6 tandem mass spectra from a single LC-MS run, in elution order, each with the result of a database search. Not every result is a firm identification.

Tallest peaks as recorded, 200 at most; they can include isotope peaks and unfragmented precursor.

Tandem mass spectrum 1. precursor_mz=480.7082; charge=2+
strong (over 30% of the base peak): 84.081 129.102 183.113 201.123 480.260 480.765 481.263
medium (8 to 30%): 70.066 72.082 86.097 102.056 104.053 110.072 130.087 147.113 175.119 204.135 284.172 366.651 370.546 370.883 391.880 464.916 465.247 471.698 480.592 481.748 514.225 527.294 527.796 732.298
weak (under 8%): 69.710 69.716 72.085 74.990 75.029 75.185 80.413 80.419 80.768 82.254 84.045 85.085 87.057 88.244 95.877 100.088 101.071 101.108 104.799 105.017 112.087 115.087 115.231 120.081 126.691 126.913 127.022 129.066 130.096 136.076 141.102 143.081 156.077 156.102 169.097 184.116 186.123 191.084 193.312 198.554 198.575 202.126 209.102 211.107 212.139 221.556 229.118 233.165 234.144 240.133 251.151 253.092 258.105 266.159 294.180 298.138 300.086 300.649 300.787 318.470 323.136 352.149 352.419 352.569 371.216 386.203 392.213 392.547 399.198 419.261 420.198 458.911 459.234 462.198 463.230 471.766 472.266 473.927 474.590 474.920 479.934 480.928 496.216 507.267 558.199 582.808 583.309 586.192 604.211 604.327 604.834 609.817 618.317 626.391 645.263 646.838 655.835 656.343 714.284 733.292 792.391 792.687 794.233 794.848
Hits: {"EVSMDDHK": "95%"}
Modifications: none | Elemental formula: C38H61N11O16S | Protein match: Sodium/potassium-transporting ATPase subunit alpha-1 (ATP1A1, P05023)
Interpreted peaks: V immonium at 72.082; E-H2O immonium at 84.045; K-NH3 immonium at 84.081; K-NH3 immonium isotope at 85.085; K immonium at 101.108; a1 at 102.056; M immonium at 104.053; H immonium at 110.072; y1-H2O at 129.102; y1-NH3 at 130.087; y1 at 147.113; a2 at 201.123; a2 isotope at 202.126; b2-H2O at 211.107; b2 at 229.118; y2-H2O at 266.159; y2 at 284.172; b3-H2O at 298.138; y5(2+) at 323.136; y6(2+) at 366.651; y3 at 399.198; p-H2O(2+) at 471.698; y4-H2O at 496.216; y4 at 514.225; y5 at 645.263; y6-H2O at 714.284; y6 at 732.298

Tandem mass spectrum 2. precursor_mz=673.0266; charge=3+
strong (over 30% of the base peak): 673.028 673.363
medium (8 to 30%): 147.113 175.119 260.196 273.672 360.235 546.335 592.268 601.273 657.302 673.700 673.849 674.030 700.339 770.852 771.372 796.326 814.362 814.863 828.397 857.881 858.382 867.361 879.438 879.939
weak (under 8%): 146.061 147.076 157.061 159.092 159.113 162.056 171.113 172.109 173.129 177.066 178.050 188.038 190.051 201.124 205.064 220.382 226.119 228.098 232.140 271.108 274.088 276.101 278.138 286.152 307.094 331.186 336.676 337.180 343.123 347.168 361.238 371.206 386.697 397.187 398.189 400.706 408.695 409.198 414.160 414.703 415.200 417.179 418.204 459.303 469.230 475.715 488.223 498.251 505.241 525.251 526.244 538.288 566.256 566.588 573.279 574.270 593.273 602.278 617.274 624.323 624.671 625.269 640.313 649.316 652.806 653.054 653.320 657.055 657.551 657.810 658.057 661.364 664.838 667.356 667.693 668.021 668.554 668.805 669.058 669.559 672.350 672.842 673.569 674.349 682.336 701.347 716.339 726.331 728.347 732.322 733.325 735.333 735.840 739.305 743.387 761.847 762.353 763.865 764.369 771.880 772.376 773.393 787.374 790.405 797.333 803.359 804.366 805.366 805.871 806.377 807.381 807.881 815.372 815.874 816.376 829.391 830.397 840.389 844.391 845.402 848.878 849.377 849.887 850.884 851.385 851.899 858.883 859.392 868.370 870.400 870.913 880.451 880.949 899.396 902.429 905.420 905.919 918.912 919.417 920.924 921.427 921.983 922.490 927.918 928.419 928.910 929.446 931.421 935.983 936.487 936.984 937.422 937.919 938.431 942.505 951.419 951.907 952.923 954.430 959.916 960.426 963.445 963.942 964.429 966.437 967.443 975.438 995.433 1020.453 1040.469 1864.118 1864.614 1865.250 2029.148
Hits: no peptide assigned

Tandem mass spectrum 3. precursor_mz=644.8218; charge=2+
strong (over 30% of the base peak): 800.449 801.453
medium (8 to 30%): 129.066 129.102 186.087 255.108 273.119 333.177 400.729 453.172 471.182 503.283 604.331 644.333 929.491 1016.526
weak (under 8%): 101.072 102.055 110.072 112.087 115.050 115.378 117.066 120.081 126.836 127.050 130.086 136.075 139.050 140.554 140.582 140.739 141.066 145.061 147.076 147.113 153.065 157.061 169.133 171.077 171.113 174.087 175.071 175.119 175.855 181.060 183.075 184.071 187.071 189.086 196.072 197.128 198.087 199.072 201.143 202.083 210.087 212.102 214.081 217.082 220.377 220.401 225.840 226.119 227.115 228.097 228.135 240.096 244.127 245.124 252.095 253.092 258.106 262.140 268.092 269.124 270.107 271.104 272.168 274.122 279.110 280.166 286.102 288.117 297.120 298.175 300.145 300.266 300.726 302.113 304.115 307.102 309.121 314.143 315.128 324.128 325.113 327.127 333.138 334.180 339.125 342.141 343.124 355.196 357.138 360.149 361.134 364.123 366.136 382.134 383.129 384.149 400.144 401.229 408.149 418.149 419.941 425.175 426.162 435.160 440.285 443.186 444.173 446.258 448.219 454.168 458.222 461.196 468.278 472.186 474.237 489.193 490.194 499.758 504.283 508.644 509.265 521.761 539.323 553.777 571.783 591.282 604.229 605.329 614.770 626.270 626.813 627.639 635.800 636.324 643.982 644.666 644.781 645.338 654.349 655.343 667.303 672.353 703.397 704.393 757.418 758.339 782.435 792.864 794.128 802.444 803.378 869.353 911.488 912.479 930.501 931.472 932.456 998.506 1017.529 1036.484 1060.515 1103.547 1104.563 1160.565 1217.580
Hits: unknown

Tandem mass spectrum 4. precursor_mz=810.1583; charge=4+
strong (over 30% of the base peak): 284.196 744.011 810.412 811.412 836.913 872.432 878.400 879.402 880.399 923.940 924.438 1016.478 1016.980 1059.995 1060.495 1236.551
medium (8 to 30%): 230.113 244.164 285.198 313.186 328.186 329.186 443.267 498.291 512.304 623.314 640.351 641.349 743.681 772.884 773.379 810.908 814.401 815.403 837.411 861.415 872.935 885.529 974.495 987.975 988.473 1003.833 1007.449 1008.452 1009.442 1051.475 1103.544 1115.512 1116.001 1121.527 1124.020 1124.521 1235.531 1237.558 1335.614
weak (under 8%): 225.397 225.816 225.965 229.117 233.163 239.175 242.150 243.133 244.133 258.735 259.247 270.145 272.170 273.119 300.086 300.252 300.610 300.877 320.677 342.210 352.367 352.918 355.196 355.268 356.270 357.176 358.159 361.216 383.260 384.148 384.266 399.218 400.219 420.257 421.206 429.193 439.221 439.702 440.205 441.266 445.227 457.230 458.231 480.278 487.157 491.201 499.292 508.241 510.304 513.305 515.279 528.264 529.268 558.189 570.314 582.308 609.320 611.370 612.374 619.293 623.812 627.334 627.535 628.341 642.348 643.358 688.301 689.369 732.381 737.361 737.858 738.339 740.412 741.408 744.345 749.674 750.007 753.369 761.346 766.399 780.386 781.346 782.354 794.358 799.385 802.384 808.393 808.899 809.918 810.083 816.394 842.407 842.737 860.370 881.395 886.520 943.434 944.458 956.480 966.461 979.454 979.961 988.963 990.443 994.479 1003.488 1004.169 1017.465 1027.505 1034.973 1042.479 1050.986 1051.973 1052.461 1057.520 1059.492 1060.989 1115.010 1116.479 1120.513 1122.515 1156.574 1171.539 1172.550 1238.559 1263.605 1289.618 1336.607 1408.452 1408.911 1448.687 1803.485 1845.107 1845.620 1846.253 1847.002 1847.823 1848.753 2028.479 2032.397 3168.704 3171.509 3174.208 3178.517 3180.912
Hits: not identified
Seems to contain ions of: AVLVDLEPGTM(+15.99)DSVR, 2+, precursor 809.41. Ions: b3 at 284.196; y3 at 361.216; b5 at 498.291; y7 at 781.346; y8 at 878.400; y9 at 1007.449

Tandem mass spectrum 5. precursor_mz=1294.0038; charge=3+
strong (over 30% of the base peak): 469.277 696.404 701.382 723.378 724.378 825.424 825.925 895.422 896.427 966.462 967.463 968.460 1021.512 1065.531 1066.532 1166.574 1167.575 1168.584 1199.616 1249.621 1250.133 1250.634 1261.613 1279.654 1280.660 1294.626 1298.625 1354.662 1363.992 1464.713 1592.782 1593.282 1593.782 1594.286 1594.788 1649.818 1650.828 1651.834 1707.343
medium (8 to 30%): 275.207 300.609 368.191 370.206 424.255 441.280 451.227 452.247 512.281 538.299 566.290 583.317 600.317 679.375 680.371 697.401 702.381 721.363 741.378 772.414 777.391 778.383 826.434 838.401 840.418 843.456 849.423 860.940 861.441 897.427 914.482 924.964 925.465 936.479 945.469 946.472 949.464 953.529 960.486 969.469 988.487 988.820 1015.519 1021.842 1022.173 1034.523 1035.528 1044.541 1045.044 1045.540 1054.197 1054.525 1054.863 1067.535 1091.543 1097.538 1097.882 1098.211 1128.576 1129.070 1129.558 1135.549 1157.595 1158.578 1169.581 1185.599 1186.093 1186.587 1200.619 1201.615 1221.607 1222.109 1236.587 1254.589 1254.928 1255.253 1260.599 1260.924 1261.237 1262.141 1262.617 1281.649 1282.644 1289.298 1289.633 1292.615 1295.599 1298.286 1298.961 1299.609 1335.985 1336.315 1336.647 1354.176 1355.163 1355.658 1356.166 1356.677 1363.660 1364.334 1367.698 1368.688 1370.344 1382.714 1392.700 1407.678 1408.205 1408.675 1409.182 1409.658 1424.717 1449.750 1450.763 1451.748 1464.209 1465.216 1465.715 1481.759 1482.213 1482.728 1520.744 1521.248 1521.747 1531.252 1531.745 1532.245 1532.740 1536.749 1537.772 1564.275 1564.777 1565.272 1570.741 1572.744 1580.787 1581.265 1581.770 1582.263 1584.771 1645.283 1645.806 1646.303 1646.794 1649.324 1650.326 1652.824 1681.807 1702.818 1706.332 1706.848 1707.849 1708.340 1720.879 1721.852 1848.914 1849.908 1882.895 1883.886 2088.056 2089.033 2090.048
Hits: no reliable match

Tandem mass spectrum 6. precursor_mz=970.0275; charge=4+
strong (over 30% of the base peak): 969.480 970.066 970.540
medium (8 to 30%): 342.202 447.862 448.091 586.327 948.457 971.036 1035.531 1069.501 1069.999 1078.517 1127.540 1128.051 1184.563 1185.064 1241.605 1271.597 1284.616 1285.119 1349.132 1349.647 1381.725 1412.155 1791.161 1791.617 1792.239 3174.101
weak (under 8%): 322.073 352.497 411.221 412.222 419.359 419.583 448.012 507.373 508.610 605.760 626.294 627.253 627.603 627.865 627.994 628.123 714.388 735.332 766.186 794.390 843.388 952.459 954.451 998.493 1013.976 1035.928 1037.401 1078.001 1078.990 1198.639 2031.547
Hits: unassigned

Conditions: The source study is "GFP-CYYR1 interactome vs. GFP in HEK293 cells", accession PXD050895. The sample was prepared from Homo sapiens. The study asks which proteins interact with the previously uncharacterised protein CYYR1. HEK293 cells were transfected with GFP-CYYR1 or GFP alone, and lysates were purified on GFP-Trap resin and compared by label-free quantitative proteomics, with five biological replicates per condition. Peptides were produced with trypsin as the protease. Instrument used: Q Exactive HF-X. Fragmentation used: HCD.